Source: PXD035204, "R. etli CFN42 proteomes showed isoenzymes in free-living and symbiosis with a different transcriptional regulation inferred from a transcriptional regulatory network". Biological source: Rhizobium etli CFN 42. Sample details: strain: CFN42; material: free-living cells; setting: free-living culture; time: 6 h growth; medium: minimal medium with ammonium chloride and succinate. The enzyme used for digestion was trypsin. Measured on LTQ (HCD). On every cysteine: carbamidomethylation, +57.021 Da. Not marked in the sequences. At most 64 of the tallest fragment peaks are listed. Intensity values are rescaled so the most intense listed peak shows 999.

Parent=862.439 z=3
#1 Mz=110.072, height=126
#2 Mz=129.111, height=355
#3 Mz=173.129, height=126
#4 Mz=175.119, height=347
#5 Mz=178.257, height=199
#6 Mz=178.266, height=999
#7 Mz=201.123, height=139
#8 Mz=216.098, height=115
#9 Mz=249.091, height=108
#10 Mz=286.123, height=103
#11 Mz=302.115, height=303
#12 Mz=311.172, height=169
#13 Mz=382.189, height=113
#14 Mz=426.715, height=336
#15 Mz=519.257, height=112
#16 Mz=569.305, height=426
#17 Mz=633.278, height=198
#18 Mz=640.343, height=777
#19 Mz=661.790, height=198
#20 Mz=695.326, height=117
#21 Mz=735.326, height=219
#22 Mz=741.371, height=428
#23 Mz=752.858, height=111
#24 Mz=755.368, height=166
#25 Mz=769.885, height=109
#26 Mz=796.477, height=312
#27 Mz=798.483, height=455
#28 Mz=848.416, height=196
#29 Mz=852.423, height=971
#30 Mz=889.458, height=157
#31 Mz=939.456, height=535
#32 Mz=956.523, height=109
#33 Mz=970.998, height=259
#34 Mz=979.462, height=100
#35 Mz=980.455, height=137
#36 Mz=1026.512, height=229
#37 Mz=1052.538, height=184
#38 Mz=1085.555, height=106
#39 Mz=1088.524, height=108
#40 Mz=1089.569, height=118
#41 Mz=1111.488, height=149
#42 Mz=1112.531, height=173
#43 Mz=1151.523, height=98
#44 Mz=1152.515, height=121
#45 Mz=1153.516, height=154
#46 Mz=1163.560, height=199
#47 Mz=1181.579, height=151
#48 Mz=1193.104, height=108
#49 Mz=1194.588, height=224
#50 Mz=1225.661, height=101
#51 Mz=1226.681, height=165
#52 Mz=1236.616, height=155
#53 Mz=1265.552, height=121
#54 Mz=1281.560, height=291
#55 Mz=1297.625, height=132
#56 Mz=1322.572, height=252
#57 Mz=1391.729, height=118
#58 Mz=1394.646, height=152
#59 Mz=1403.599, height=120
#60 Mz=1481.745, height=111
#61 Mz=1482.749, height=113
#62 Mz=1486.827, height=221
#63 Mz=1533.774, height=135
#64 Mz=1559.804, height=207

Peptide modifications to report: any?
No, there is none to report.

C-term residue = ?
It is arginine (R).

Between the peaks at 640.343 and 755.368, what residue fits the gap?
The step is 115.025; aspartate (D) has residue mass 115.027 and matches it.

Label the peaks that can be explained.
175.119 y1 +R, 569.305 y5, 640.343 y6 +A, 755.368 y7 +D, 852.423 y8 +P, 426.715 y8++, 939.456 y9 +S, 1052.538 y10 +I, 1181.579 y11 +E, 1391.729 y13 +PI, 1559.804 y15 +PA, 970.998 y18++ +PFH, 1085.555 y20++ +TQ, 1193.104 y22++ +TN, 1236.616 y23++ +S, 201.123 b2 +IS, 1026.512 b9, 1194.588 b11 +PA, 1533.774 b14 +PIE, 1163.560 y11-H2O, 173.129 a2, 216.098 int. TN, 382.189 int. PFH, 110.072 immonium H

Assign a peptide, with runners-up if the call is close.
ISTNTQPFHPAPIEISPDAPPAER
Confidence: high

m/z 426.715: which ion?
The m/z 426.715 peak is y8++, meaning the last 8 residues (PDAPPAER), charge 2+.